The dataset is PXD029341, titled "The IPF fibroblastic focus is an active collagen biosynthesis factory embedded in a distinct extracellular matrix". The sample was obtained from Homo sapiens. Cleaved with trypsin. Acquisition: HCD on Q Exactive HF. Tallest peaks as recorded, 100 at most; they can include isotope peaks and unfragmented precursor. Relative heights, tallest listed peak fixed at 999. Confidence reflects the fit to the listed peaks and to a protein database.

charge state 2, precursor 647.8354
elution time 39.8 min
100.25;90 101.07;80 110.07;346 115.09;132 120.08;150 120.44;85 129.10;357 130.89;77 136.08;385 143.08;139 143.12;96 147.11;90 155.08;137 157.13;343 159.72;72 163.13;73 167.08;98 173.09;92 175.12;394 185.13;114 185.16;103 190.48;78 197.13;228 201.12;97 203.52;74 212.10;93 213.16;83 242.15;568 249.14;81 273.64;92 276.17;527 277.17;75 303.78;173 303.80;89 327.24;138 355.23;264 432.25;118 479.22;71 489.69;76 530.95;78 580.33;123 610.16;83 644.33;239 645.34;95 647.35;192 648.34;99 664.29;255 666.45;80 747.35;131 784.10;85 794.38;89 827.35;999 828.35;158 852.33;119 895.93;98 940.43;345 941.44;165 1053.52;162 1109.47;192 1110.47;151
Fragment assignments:
ion	m/z
a2	115.09
immonium Y	136.08
b2	143.08
y1	175.12
internal VL-CO	185.16
internal VL	213.16
b3	242.15
y2	276.17
y2 13C	277.17
a4	327.24
b4	355.23
y6	664.29
y7	827.35
y7 13C	828.35
y8	940.43
y8 13C	941.44
y9	1053.52
Candidate: AAVLIYASDDTR
Match probability: 99%
Molecular formula: C56H91N15O20
Protein: Alpha-L-iduronidase (IDUA, P35475)
Location: 436-447
Organism: Homo sapiens
Neutral mass: 1293.656 Da